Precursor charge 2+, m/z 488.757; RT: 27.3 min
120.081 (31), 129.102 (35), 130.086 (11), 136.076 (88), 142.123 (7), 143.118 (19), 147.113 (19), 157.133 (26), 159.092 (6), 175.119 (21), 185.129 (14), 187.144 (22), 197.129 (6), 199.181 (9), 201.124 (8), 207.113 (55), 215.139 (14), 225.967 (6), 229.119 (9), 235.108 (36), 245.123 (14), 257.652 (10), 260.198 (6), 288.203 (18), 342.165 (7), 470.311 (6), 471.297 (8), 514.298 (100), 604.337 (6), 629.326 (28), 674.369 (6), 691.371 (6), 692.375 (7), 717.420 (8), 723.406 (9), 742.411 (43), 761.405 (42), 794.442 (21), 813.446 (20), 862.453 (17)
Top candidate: YAIDPELR (very high)
Modifications: none | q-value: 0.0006 | Neutral mass: 975.499 Da | Stretches of unproven order: P5-E6
What each peak is: 136.076 [imm(Y)], 157.133 [internal AI-CO], 175.119 [y1], 185.129 [internal AI], 201.124 [internal ID-CO], 207.113 [a2], 229.119 [internal ID], 235.108 [b2], 257.652 [y4 2+], 288.203 [y2], 514.298 [y4], 629.326 [y5], 742.411 [y6], 813.446 [y7]

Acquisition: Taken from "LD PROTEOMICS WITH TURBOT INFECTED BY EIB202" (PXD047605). Sampled organism(s): Scophthalmus maximus. Sample details: material: liver lipid droplets; time: 48 hours post-injection; treatment: PBS injection (control). The peptides result from digestion with trypsin. Mass spectrometer Q Exactive HF, fragmentation HCD.